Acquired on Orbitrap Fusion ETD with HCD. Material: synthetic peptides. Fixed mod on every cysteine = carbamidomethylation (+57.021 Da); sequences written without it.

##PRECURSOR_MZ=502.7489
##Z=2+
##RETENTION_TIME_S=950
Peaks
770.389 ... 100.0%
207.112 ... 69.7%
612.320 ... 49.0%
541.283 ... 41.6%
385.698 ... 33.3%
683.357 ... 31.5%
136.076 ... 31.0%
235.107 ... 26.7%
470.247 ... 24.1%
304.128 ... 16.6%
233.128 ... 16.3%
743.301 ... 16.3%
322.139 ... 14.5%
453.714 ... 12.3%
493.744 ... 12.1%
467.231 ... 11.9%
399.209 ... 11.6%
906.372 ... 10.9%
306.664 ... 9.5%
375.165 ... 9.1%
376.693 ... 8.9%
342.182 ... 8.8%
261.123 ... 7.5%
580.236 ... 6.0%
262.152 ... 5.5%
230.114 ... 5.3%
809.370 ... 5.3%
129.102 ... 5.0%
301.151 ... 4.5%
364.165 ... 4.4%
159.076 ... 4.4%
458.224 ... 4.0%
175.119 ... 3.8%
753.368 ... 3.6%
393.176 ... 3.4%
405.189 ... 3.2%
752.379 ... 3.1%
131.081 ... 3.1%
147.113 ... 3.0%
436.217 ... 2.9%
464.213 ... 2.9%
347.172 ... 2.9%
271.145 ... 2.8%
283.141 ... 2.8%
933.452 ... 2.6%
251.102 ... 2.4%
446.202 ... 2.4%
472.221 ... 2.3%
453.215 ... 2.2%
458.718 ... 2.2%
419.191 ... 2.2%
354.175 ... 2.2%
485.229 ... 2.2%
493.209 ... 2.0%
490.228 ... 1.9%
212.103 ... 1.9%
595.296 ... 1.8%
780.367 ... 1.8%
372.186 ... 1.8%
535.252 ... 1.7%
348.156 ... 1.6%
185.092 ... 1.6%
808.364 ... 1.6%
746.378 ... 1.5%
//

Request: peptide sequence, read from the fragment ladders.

The precursor's neutral mass is 1003.483 Da, given m/z 502.7489 and charge 2+.

From the C-terminus, the y series, with water plus one proton (19.018) as its origin:
y1 175.119: +156.101 = R
y2 262.152: +87.033 = S
y3 399.209: +137.057 = H
y4 470.247: +71.038 = A
y5 541.283: +71.036 = A
y6 612.320: +71.037 = A
y7 683.357: +71.037 = A
y8 770.389: +87.032 = S
y9 933.452: +163.063 = Y
Last y ion to MH+: 71.04 = A

b ions, from the N-terminus, starting at a proton (1.007):
b2 235.107: +234.100 = a gap consistent with A + Y, or F + S, or H + P
b3 322.139: +87.032 = S
b4 393.176: +71.037 = A
b5 464.213: +71.037 = A
b6 535.252: +71.039 = A

The spectrum is assigned to AYSAAAAHSR, calculated mass 1003.484 Da.

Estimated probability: 99%
Peak identities: 131.081: internal-SA-CO, 136.076: imm(Y), 159.076: internal-SA, 175.119: y1, 207.112: a2, 212.103: internal-SAA-H2O, 230.114: internal-SAA, 235.107: b2, 251.102: internal-YS, 262.152: y2, 271.145: y5^2, 301.151: internal-SAAA, 304.128: b3-H2O, 306.664: y6^2, 322.139: b3, 342.182: y7^2, 375.165: b4-H2O, 376.693: y8-H2O^2, 385.698: y8^2, 393.176: b4, 399.209: y3, 436.217: a5, 446.202: b5-H2O, 453.215: y4-NH3, 458.224: y9-H2O^2, 458.718: y9-NH3^2, 464.213: b5, 467.231: y9^2, 470.247: y4, 493.744: precursor-H2O^2, 535.252: b6, 541.283: y5, 595.296: y6-NH3, 612.320: y6, 683.357: y7, 752.379: y8-H2O, 753.368: y8-NH3, 770.389: y8, 933.452: y9